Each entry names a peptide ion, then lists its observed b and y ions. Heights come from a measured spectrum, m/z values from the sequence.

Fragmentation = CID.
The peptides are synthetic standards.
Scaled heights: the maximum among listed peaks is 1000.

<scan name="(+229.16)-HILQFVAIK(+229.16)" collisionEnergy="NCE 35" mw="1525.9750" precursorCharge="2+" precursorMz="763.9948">
<mz>361.232 367.229 376.276 434.766 467.800 480.313 489.360 519.819 524.342 560.397 576.361 593.397 659.465 721.456 806.534 868.524 934.592 967.593 1038.630 1047.676 1151.714 1160.760</mz>
<ab>10 710 980 30 70 690 490 110 60 670 20 670 470 490 520 440 540 360 470 1000 530 380</ab>
<label>"b4++" "b1" "y1" "b5++" "y6++" "b2" "y2" "b7++" "y7++" "y3" "b8++" "b3" "y4" "b4" "y5" "b5" "y6" "b6" "b7" "y7" "b8" "y8"</label>
</scan>

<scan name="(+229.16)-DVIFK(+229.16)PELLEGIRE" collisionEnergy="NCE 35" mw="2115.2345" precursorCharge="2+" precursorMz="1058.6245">
<mz>345.197 417.246 444.266 474.267 557.350 603.310 644.389 700.931 704.418 706.919 716.394 757.473 780.453 821.995 829.478 836.995 850.505 886.530 907.047 958.520 985.098 1061.676 1158.729 1287.771 1400.855 1412.831 1513.939 1559.899 1642.982 1672.984 1772.052 1813.088</mz>
<ab>140 10 120 190 140 30 40 50 90 90 50 40 140 140 270 80 70 1000 50 40 320 80 10 120 40 130 30 160 110 70 60 20</ab>
<label>"b1" "y3" "b2" "y4" "b3" "y5" "b7++" "b8++" "b4" "y10++" "y6" "b9++" "y11++" "b10++" "y7" "y12++" "b11++" "y13++" "b12++" "y8" "b13++" "b5" "b6" "b7" "b8" "y10" "b9" "y11" "b10" "y12" "y13" "b12"</label>
</scan>

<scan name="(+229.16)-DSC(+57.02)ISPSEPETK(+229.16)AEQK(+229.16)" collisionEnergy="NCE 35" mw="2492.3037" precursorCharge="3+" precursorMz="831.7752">
<mz>345.197 376.276 432.229 504.334 531.340 581.863 592.260 633.377 646.385 694.911 704.414 705.344 759.432 792.376 802.948 851.475 894.991 930.974 951.533 976.461 995.496 1031.548 1059.525 1061.672 1075.064 1105.503 1162.720 1331.599 1388.815 1432.646 1701.942</mz>
<ab>80 60 30 100 40 160 160 70 10 1000 140 200 50 260 50 300 340 80 80 50 190 60 110 30 190 300 40 50 80 10 20</ab>
<label>"b1" "y1" "b2" "y2" "y5++" "y6++" "b3" "y3" "y7++" "y8++" "y4" "b4" "y9++" "b5" "y10++" "y11++" "y12++" "b13++" "y13++" "b7" "b14++" "y14++" "b15++" "y5" "y15++" "b8" "y6" "b10" "y8" "b11" "y11"</label>
</scan>

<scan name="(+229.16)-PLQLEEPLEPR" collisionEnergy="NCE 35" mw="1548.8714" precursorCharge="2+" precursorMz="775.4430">
<mz>272.172 401.214 440.307 514.298 568.366 611.351 612.335 681.450 740.394 810.492 869.436 939.535 982.520 1036.588 1110.579 1149.672 1223.663 1278.714 1375.767</mz>
<ab>510 10 150 10 310 860 190 190 300 500 140 1000 200 30 100 120 50 780 50</ab>
<label>"y2" "y3" "b2" "y4" "b3" "y5" "y10++" "b4" "y6" "b5" "y7" "b6" "y8" "b7" "y9" "b8" "y10" "b9" "b10"</label>
</scan>

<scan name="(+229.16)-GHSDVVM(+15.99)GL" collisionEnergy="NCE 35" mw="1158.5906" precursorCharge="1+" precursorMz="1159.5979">
<mz>424.251 511.283 626.310 725.378 824.446 873.413 971.482 1028.503</mz>
<ab>70 70 970 590 1000 80 390 180</ab>
<label>"b2" "b3" "b4" "b5" "b6" "y8" "b7" "b8"</label>
</scan>

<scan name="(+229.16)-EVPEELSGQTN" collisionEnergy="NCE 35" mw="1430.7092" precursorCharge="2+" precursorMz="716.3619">
<mz>234.108 359.213 362.167 419.188 458.281 506.221 555.334 619.305 684.377 748.347 813.419 926.503 974.443 1013.535 1070.557 1073.511 1198.615</mz>
<ab>87 72 14 72 507 304 14 145 1000 72 159 638 362 275 87 43 333</ab>
<label>"y2" "b1" "y3" "y4" "b2" "y5" "b3" "y6" "b4" "y7" "b5" "b6" "y9" "b7" "b8" "y10" "b9"</label>
</scan>

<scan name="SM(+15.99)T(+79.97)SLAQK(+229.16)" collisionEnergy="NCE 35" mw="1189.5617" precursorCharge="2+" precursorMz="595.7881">
<mz>235.075 344.731 376.276 388.247 416.089 478.754 503.121 504.334 552.272 575.371 616.205 687.242 688.456 775.488 815.300 956.502</mz>
<ab>130 10 530 20 90 20 70 550 100 1000 120 100 220 100 130 70</ab>
<label>"b2" "y4++" "y1" "y5++" "b3" "y6++" "b4" "y2" "y7++" "y3" "b5" "b6" "y4" "y5" "b7" "y6"</label>
</scan>

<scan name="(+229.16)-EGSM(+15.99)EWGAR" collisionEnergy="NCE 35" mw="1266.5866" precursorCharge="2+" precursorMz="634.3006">
<mz>303.178 359.213 416.234 455.198 489.257 503.266 618.299 650.302 765.335 779.344 852.367 909.388 965.424 1022.445 1093.482</mz>
<ab>20 150 30 10 1000 60 60 30 20 420 10 110 80 50 70</ab>
<label>"y3" "b1" "b2" "y8++" "y4" "b3" "y5" "b4" "y6" "b5" "y7" "y8" "b6" "b7" "b8"</label>
</scan>

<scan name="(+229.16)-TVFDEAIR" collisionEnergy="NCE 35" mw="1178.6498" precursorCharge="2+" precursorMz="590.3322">
<mz>175.119 288.203 331.218 359.240 430.286 488.283 577.355 603.310 692.382 750.378 821.424 849.446 892.461 1005.545</mz>
<ab>70 10 70 250 70 970 50 20 1000 90 270 130 250 160</ab>
<label>"y1" "y2" "b1" "y3" "b2" "y4" "b3" "y5" "b4" "y6" "b5" "y7" "b6" "b7"</label>
</scan>

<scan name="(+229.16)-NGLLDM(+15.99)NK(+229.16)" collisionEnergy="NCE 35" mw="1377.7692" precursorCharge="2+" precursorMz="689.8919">
<mz>376.276 514.319 627.403 637.354 742.430</mz>
<ab>167 167 167 667 1000</ab>
<label>"y1" "b3" "b4" "y3" "b5"</label>
</scan>

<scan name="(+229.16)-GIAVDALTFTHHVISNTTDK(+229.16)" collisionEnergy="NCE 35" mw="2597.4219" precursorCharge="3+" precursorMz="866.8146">
<mz>287.192 376.276 400.276 471.313 491.303 504.282 553.816 570.381 592.350 622.346 678.380 685.408 690.875 693.398 741.399 746.909 756.445 796.443 807.441 814.933 852.985 869.529 894.473 896.501 921.999 953.523 957.518 970.577 1004.047 1007.557 1015.031 1054.571 1064.565 1100.084 1106.625 1112.084 1117.646 1156.626 1218.693 1243.684 1355.752 1380.743 1481.791</mz>
<ab>20 370 40 70 60 10 10 50 120 150 140 340 100 130 50 1000 160 940 210 80 460 80 500 80 20 120 190 90 60 820 50 20 50 120 420 510 50 30 160 240 150 30 10</ab>
<label>"b1" "y1" "b2" "b3" "y2" "y7++" "y8++" "b4" "y3" "y9++" "b11++" "b5" "y10++" "y4" "y11++" "b12++" "b6" "b13++" "y5" "y12++" "b14++" "b7" "y6" "b15++" "y14++" "b16++" "y15++" "b8" "b17++" "y7" "y16++" "b18++" "y17++" "y18++" "y8" "b19++" "b9" "y19++" "b10" "y9" "b11" "y10" "y11"</label>
</scan>

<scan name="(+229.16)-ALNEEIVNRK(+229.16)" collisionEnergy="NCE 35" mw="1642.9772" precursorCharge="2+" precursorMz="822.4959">
<mz>301.207 376.276 414.291 429.790 494.311 528.334 532.377 558.832 615.854 634.862 646.420 657.377 672.396 745.488 786.419 858.572 899.504 987.615 998.572 1112.615 1116.657 1230.700 1268.716 1343.784</mz>
<ab>400 747 347 80 187 373 120 53 80 200 293 733 200 760 1000 733 560 733 413 213 293 560 427 493</ab>
<label>"b1" "y1" "b2" "y5++" "y6++" "b3" "y2" "y7++" "y8++" "b9++" "y3" "b4" "y9++" "y4" "b5" "y5" "b6" "y6" "b7" "b8" "y7" "y8" "b9" "y9"</label>
</scan>

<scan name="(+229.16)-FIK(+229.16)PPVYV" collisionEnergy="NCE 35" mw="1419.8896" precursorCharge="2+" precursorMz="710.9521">
<mz>281.150 377.239 472.820 477.271 490.323 521.347 570.881 574.324 652.413 847.581 931.581 1044.666 1140.755</mz>
<ab>20 130 50 20 110 40 1000 460 550 420 160 120 20</ab>
<label>"y2" "b1" "b4++" "y4" "b2" "b5++" "b6++" "y5" "b7++" "b3" "y6" "y7" "b6"</label>
</scan>